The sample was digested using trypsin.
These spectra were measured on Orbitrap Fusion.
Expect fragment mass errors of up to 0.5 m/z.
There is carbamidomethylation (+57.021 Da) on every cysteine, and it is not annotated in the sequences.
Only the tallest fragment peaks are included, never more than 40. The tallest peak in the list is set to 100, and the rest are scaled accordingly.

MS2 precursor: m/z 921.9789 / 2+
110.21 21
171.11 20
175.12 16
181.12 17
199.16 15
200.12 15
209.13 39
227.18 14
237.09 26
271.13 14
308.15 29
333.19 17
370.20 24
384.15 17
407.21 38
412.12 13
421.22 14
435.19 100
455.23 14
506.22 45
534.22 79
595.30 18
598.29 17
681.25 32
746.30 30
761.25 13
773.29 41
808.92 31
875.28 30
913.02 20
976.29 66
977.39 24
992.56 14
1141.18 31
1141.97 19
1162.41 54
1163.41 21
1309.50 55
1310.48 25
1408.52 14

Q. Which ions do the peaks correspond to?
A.
* 175.12 = y1 +R
* 333.19 = y3 +SA
* 746.30 = y7
* 875.28 = y8 +E
* 976.29 = y9 +T
* 1162.41 = y10 +W
* 1309.50 = y11 +F
* 1408.52 = y12 +V
* 773.29 = y13(2+) +H
* 808.92 = y14(2+) +A
* 227.18 = b2 +LI
* 435.19 = b4 +AH
* 534.22 = b5 +V
* 681.25 = b6 +F
* 209.13 = b2-18
* 199.16 = a2
* 407.21 = a4
* 506.22 = a5
* 913.02 = prec-18(2+)
* 977.39 = y9 M+1
* 1163.41 = y10 M+1
* 1310.48 = y11 M+1

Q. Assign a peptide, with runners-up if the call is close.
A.
* LIAHVFWTEGNIESAR 99%

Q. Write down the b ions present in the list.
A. b2, b4, b5 and b6.

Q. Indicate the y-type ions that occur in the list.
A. y1, y3, y7, y8, y9, y10, y11, y12, y13 and y14.

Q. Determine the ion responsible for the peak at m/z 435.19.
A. m/z 435.19 is labelled b4, which refers to the first 4 residues (LIAH), charge 1+.